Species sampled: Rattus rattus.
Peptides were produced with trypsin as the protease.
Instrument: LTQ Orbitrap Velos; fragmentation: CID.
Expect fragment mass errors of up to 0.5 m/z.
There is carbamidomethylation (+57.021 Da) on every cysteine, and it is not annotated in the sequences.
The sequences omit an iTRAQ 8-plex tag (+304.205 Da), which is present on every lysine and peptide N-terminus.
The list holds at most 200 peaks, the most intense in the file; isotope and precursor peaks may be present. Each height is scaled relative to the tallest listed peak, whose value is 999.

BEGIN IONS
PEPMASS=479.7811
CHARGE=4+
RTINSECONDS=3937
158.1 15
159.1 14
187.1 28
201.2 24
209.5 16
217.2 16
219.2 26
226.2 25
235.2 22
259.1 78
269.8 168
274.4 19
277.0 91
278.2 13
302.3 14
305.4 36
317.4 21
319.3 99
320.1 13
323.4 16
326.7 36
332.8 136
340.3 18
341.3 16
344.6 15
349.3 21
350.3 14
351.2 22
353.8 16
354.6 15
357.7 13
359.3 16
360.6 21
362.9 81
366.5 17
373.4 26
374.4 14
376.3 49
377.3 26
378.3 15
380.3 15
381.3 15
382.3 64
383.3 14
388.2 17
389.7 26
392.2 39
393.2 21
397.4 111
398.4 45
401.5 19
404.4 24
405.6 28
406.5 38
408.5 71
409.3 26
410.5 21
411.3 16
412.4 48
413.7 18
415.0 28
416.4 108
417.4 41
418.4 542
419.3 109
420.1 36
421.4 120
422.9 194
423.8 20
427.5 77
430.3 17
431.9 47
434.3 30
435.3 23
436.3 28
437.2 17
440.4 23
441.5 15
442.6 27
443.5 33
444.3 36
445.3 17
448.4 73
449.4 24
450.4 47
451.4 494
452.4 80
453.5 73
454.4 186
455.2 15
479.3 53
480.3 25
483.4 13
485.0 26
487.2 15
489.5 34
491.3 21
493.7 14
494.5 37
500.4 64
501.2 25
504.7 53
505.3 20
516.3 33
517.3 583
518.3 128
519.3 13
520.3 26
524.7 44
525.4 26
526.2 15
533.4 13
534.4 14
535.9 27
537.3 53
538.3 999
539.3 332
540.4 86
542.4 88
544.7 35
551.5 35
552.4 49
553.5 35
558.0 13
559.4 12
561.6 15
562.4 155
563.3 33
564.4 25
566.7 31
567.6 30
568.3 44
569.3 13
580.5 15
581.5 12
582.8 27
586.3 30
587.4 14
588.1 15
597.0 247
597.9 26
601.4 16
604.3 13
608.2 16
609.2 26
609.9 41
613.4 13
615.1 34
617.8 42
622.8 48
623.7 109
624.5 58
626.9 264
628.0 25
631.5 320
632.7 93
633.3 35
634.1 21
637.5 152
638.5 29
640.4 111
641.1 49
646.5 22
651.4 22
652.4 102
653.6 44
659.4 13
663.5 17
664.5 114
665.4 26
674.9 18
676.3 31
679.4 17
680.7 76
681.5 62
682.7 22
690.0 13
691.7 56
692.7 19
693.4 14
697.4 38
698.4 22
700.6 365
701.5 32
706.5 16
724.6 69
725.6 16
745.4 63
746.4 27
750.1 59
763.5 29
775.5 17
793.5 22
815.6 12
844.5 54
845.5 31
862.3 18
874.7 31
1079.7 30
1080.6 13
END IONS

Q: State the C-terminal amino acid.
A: Lysine (K)

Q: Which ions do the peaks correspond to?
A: 451.4 = y1 | 538.3 = y2 | 269.8 = y2^2 | 637.5 = y3 | 319.3 = y3^2 | 362.9 = y4^2 | 562.4 = y8^2 | 626.9 = y9^2 | 700.6 = y10^2 | 418.4 = b1 | 517.3 = b2 | 664.5 = b3 | 332.8 = b3^2 | 793.5 = b4 | 397.4 = b4^2 | 597.0 = b8^2 | 640.4 = b9^2 | 631.5 = b9-H2O^2 | 419.3 = b1 13C | 452.4 = y1 13C | 518.3 = b2 13C | 539.3 = y2 13C | 638.5 = y3 13C | 665.4 = b3 13C

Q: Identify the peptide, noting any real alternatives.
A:
#1 IVFEDGNISVSK (prob. 90%)

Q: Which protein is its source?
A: Dihydropyrimidinase-related protein 1 (Crmp1, Q62950, Rattus norvegicus), residues 452 to 463.

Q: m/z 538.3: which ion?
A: That peak, m/z 538.3, is y2: the last 2 residues (SK), charge 1+.

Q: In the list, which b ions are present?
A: b1, b2, b3, b4, b8 and b9.

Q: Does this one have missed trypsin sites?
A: Count: 0.